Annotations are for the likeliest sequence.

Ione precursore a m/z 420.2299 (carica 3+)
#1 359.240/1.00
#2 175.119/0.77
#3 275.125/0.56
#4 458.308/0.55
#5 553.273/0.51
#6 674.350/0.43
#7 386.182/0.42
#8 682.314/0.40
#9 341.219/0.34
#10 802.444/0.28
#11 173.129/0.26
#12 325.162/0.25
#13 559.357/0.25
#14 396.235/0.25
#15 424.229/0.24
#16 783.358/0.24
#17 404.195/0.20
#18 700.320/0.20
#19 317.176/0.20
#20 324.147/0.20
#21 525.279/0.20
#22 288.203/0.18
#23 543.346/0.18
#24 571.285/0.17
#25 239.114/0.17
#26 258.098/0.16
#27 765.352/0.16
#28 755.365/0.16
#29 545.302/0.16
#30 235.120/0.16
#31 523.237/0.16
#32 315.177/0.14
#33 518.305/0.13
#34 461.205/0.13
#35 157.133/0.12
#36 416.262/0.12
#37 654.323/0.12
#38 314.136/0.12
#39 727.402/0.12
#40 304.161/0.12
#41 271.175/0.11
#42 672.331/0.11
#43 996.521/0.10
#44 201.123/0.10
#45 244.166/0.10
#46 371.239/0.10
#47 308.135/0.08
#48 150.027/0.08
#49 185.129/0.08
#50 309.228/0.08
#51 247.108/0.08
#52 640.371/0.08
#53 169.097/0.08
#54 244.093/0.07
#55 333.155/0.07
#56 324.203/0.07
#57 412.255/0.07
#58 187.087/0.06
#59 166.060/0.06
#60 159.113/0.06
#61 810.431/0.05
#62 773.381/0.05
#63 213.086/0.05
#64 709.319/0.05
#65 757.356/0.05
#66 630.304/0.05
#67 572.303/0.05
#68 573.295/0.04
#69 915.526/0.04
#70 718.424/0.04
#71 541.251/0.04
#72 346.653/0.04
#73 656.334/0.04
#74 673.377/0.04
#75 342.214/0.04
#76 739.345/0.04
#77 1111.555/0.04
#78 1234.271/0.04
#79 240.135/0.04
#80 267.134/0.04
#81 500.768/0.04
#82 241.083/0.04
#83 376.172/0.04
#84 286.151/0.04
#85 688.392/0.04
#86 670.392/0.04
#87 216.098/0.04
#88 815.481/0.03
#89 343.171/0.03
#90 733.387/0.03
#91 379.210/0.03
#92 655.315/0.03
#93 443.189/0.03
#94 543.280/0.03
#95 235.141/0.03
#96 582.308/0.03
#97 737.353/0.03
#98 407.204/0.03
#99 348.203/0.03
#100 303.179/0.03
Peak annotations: y1+ 175.119; y2+ 288.203; y3+ 359.240; y4+ 458.308; y5+ 559.357; y6+ 688.392; b3+ 343.171; b5+ 571.285; b6+ 700.320; y2-NH3+ 271.175; y3-NH3+ 342.214; y6-H2O+ 670.392; b3-H2O+ 325.162; b4-H2O+ 424.229; b5-H2O+ 553.273; b6-H2O+ 682.314; b7-H2O+ 783.358; a3+ 315.177; a6+ 672.331
Proposed peptide: EGRVEETVALR
Conf.: 0.99
Modifications: none | Formula: C52H91N17O19 | Calculated mass: 1257.6677 Da | Precursor mass error: +0.1 ppm | Intensity explained: 38% | Backbone bonds with an ion: 7 of 10 | Measured neutral mass: 1257.668 Da | Residues the ladder does not order: E1-R3, V4-E5

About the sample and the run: Recorded for this sample: organism: Carassius carassius. The digest was prepared with trypsin. Run on Q Exactive.